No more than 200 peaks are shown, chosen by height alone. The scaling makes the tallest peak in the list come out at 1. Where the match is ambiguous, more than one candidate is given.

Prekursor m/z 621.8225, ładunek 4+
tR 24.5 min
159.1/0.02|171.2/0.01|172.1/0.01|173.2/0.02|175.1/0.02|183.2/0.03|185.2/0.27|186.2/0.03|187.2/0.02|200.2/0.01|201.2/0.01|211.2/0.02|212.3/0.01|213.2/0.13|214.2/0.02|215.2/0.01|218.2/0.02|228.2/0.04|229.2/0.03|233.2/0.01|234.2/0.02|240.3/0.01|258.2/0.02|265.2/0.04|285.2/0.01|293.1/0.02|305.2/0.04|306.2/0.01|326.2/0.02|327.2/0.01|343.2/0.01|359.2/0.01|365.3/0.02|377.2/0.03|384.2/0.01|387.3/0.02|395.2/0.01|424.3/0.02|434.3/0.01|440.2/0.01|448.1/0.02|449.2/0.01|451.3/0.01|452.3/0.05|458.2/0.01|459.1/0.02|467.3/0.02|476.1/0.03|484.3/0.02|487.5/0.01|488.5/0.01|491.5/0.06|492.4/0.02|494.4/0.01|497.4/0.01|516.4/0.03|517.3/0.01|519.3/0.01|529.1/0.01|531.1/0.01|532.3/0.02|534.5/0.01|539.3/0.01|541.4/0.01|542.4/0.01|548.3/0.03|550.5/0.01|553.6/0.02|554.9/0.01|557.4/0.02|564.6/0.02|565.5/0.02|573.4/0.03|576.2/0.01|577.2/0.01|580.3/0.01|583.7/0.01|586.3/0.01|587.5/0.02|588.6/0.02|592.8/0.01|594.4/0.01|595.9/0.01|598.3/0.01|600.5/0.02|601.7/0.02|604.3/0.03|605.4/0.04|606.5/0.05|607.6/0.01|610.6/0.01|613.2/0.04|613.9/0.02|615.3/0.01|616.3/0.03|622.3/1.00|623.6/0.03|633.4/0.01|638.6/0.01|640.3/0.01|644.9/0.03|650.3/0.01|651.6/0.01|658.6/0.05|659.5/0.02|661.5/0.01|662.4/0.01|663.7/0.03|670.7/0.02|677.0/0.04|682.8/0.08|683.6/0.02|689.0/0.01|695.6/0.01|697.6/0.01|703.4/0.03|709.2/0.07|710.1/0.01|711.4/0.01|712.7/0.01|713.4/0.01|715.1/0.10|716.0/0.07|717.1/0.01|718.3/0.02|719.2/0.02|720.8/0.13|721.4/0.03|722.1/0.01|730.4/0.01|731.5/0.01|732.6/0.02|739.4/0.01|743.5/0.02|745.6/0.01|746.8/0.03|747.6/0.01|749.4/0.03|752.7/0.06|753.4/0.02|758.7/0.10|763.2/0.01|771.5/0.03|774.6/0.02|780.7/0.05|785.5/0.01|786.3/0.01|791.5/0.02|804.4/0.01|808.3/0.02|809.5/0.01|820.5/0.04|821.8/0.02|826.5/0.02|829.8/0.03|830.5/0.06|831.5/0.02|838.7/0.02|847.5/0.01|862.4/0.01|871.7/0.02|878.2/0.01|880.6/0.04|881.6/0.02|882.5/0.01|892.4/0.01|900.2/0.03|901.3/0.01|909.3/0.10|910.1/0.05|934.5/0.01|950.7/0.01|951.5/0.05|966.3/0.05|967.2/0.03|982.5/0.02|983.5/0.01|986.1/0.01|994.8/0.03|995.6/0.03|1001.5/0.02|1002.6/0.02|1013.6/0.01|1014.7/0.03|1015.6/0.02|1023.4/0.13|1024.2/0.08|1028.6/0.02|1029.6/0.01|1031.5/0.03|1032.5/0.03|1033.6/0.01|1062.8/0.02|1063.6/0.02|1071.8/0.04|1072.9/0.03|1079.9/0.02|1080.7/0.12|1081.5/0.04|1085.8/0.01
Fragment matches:
- y2, 234.2
- y3, 305.2
- y4, 434.3
- y6, 605.4
- y7, 718.3
- y8, 847.5
- y9, 934.5
- y10, 1031.5
- y10^2, 516.4
- y12^2, 658.6
- y14^2, 780.7
- y15^2, 829.8
- y16^2, 880.6
- y17^2, 909.3
- y18^2, 966.3
- y19^2, 994.8
- y20^2, 1023.4
- y20^3, 682.8
- y21^3, 720.8
- b2, 213.2
- b3, 326.2
- b4, 440.2
- b5, 497.4
- b9, 826.5
- a2, 185.2
Leading candidate: LVINGGNGTVEDRKPSELNGEASK
Estimated probability: 0.99
Mods: none | Precursor mass error: -0.3 ppm | Share of listed intensity explained: 22% | Bond coverage: 18 of 23 | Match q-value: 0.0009 | Protein: CD44 antigen (Cd44, P15379) | Neutral mass: 2483.261 Da

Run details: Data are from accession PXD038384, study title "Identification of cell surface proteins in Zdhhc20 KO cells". In terms of species, the sample is from Mus musculus. Recorded for this sample: material: pancreatic cancer cells; genotype: wild type (parental); extract: cell surface biotinylation enrichment. Digestion enzyme: trypsin. Data were collected with HCD fragmentation on Orbitrap Fusion Lumos. Fragments were measured at unit resolution, so match them within 0.5 m/z.